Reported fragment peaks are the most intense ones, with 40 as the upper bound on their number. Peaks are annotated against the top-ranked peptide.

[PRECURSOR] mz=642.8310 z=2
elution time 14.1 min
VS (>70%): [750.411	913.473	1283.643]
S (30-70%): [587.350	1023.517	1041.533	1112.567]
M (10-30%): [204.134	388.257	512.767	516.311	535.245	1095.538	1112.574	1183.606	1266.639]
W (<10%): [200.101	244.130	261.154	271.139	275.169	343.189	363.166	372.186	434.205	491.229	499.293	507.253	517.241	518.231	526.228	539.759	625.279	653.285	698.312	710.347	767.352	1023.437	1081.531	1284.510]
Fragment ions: y2 +GK at 204.134 | y3 +A at 275.169 | y4 +L at 388.257 | y5 +Q at 516.311 | y6 +A at 587.350 | y7 +Y at 750.411 | y8 +Y at 913.473 | y9 +Q at 1041.533 | y10 +A at 1112.574 | y11 +A at 1183.606 | b3 +TAA at 244.130 | b4 +Q at 372.186 | b5 +Y at 535.245 | b6 +Y at 698.312 | b10 at 1081.531 | y10-NH3 at 1095.538 | b5-H2O at 517.241 | a5 at 507.253 | AQ internal at 200.101 | AAQ internal at 271.139 | AQY internal at 363.166 | AAQY internal at 434.205 | AQYY internal at 526.228
Candidates:
1. TAAQYYAQLAGK (near certain)
Molecular formula: C58H89N15O18; Explained intensity: 65%; Backbone bonds with an ion: 10 of 11; Source protein: glycine--tRNA ligase (Amuc_1774, B2UMN6); Species: Akkermansia muciniphila; Measured neutral mass: 1283.647 Da; Order not shown by the fragments: G11-K12

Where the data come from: Taxon: Akkermansia muciniphila ATCC BAA-835. Experimental condition: strain: ATCC BAA-835; treatment: monoculture; medium: BHI base medium; material: cell pellet; time: 24 h. The protease used was trypsin. Spectra were acquired on timsTOF Pro.